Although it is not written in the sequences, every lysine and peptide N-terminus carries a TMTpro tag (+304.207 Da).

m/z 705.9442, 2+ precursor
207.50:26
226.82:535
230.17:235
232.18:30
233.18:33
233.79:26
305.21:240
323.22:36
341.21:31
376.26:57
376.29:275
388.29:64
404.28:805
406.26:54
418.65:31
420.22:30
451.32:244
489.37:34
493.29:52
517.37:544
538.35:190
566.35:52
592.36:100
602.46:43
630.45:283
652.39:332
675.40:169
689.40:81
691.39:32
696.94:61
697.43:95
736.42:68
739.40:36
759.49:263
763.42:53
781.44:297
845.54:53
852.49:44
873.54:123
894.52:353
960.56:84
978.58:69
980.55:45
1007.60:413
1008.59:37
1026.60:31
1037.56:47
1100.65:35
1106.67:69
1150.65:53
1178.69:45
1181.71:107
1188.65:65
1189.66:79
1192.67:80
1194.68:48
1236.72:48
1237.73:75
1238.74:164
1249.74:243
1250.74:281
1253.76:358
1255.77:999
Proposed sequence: VIIENSK, probability 99%
Molecular formula: C51[13C]14H113N11[15N]4O18; Calculated monoisotopic mass: 1409.8739 Da; Intensity explained: 50%; Backbone bonds with an ion: 6 of 6; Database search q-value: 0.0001; Protein's organism: Bdellovibrio bacteriovorus
Assigned peaks: 451.32 (y1+ +K); 538.35 (y2+ +S); 652.39 (y3+ +N); 781.44 (y4+ +E); 894.52 (y5+ +I); 1007.60 (y6+ +I); 404.28 (b1+ +V); 517.37 (b2+ +I); 630.45 (b3+ +I); 759.49 (b4+ +E); 873.54 (b5+ +N); 960.56 (b6+ +S); 763.42 (y4-H2O+); 376.29 (a1+); 489.37 (a2+); 602.46 (a3+); 845.54 (a5+); 696.94 (p-H2O++); 697.43 (p-NH3++); 305.21 (tag ion)

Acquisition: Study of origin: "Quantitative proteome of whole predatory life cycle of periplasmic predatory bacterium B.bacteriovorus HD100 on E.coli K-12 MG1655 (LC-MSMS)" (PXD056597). Organism of origin: Bdellovibrio bacteriovorus HD100. Sample details: strain: HD100 and K-12 MG1655; material: cell pellet; genotype: wild type; medium: Ca/HEPES buffer. Digestion of the proteins employed trypsin. The peptides were measured on Orbitrap Fusion Lumos.